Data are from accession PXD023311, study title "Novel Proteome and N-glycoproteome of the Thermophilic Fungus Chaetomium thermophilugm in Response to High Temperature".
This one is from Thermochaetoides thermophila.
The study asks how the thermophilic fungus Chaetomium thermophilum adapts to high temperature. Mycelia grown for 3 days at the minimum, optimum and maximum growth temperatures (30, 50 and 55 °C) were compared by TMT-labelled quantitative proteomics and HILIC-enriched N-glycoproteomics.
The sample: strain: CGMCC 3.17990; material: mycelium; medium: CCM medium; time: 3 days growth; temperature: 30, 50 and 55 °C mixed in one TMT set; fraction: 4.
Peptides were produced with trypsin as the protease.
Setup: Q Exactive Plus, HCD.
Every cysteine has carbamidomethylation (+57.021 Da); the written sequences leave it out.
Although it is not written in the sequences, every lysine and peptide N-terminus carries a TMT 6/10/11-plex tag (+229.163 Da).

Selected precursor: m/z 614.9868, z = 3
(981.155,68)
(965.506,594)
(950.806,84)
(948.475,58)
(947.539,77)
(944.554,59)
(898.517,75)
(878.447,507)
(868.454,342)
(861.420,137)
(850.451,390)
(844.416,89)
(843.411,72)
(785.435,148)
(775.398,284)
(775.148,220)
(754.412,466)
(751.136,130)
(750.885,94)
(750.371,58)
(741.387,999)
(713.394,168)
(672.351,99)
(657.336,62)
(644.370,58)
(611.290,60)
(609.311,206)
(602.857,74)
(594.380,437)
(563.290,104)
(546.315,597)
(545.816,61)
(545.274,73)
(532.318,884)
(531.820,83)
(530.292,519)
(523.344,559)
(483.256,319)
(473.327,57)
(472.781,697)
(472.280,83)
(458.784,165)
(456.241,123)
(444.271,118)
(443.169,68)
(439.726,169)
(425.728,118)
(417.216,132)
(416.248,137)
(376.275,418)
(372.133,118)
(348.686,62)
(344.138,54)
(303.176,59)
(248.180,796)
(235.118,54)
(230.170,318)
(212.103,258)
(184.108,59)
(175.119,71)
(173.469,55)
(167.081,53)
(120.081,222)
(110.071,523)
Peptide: WNPNHPNCAFK
Posterior probability: 0.99
Molecular formula: C78[13C]8H125N21[15N]2O20S
Calculated mass: 1841.9401 Da
Mass error: -0.8 ppm
Explained intensity: 57%
Bonds covered: 9 of 10
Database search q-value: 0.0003
Source protein: Nucleoporin NUP57 (NUP57, G0S0R2)
Location: 89-99
Protein's organism: Chaetomium thermophilum
Neutral mass: 1841.939 Da
Fragment ions: {"y1 +K": 376.275, "y2 +F": 523.344, "y3 +A": 594.380, "y4 +C": 754.412, "y5 +N": 868.454, "y6 +P": 965.506, "y6++": 483.256, "y9++ +PNH": 657.336, "b1 +W": 416.248, "b2 +N": 530.292, "b4 +PN": 741.387, "b5 +H": 878.447, "b5++": 439.726, "b7++ +PN": 545.274, "y6-NH3": 948.475, "b5-NH3": 861.420, "a4": 713.394, "a5": 850.451, "p-NH3+++": 609.311, "NP-CO internal": 184.108, "NP internal": 212.103, "HP internal": 235.118, "PNC internal": 372.133, "PNCA internal": 443.169, "imm. H": 110.071, "imm. F": 120.081, "intact tag": 230.170}